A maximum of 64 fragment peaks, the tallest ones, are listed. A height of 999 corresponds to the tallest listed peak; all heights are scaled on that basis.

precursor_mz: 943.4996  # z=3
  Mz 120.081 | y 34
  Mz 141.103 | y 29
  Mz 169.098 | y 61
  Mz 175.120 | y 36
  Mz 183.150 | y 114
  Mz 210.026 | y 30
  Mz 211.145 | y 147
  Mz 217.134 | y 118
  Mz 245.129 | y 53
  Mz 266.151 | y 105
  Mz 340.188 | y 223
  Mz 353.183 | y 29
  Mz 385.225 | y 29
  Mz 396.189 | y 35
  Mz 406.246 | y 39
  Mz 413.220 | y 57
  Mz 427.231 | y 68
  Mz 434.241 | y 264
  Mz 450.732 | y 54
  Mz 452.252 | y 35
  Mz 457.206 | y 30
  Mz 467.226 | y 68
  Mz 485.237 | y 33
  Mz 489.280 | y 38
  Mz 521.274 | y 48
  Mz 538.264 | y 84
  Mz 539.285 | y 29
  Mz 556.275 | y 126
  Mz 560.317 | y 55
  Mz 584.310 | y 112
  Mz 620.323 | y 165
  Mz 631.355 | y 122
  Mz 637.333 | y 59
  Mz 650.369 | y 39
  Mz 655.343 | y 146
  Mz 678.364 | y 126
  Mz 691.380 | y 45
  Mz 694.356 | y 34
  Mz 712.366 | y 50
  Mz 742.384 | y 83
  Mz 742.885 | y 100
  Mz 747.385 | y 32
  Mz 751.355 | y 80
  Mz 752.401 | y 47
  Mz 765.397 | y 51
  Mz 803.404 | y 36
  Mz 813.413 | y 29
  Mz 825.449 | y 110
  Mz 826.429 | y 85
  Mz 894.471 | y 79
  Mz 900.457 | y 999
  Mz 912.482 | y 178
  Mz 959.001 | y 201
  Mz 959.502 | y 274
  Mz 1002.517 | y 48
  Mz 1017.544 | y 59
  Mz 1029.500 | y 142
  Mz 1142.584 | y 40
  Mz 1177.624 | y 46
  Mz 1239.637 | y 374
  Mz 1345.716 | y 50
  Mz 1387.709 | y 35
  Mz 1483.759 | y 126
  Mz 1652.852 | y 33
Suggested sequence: EVAGGAAVGLSPPAPAPFPLEPGDAATAAAR
Certainty: confident, 99%
Other possibilities: none close
Elemental formula: C126H198N34O40
Precursor error: +9.4 ppm
Bond coverage: 17 of 30
Protein: Homeobox protein SIX4 (SIX4, Q9UIU6)
Protein positions: 34-64
Species: Homo sapiens
Measured neutral mass: 2827.477 Da
Fragment ions:
175.120 y1
489.280 y5
560.317 y6
631.355 y7
803.404 y9
900.457 y10
450.732 y10 2+
1029.500 y11
1142.584 y12
1239.637 y13
620.323 y13 2+
1483.759 y15
742.384 y15 2+
826.429 y17 2+
959.001 y20 2+
1002.517 y21 2+
485.237 b6
556.275 b7
655.343 b8
712.366 b9
825.449 b10
912.482 b11
1177.624 b14
1345.716 b16
396.189 b5-H2O
467.226 b6-H2O
538.264 b7-H2O
637.333 b8-H2O
694.356 b9-H2O
894.471 b11-H2O
141.103 int(PA-CO)
169.098 int(PA)
183.150 int(PL-CO)
211.145 int(PL)
217.134 int(PF-CO)
245.129 int(PF)
266.151 int(PPA)
340.188 int(PLE)
353.183 int(SPPA)
413.220 int(PAPF)
434.241 int(PPAPA)
584.310 int(PFPLE)
120.081 Imm-F
742.885 y15 2+ isotope
959.502 y20 2+ isotope

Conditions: The sample comes from Homo sapiens. Recorded for this sample: strain: U2OS; material: cells; method: Q Exactive HF; fraction: F2. The protease used was trypsin. Tandem mass spectra were obtained by HCD.